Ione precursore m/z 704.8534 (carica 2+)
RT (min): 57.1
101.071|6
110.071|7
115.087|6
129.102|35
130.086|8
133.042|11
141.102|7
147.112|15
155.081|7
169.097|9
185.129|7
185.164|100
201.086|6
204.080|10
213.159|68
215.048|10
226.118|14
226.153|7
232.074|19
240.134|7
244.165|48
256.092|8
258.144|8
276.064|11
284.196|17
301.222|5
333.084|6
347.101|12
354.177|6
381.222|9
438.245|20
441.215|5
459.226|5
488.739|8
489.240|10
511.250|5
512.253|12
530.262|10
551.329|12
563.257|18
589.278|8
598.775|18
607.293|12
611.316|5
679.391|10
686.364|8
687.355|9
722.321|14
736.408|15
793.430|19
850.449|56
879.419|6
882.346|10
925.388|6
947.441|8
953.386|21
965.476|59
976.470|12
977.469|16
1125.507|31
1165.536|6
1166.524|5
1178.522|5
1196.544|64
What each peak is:
- 110.071: immonium H
- 129.102: y1-H2O
- 130.086: y1-NH3
- 133.042: immonium C(cam)
- 147.112: y1
- 185.129: internal IA
- 185.164: a2
- 204.080: internal AC[Carbamidomethyl]-CO
- 213.159: b2
- 226.153: y2-H2O
- 232.074: internal AC[Carbamidomethyl]
- 244.165: y2
- 276.064: internal C[Carbamidomethyl]D
- 284.196: b3
- 333.084: internal C[Carbamidomethyl]DG
- 347.101: internal AC[Carbamidomethyl]D
- 381.222: y3
- 438.245: y4
- 551.329: y5
- 563.257: y12²⁺
- 598.775: y13²⁺
- 679.391: y7
- 736.408: y8
- 793.430: y9
- 850.449: y10
- 965.476: y11
- 1125.507: y12
- 1165.536: b13
- 1196.544: y13
First choice: VIAC[Carbamidomethyl]DGGGGALGHPK
Match confidence: 0.99
Alternative assignments: none
Chemical formula: C59H97N19O19S; Matched intensity: 70%; Bonds covered: 12 of 14; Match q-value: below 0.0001; Precursor neutral mass: 1407.692 Da

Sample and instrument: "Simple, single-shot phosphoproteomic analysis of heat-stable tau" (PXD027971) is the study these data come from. Organisms in this study: Macaca mulatta and Rattus norvegicus. Sample details: material: dorsolateral prefrontal cortex; time: 19.5 years of age; age group: aged, low tau phosphorylation; extract: heat-stable fraction, total lysate (unenriched). The proteins had been digested by trypsin. MS instrument: Q Exactive.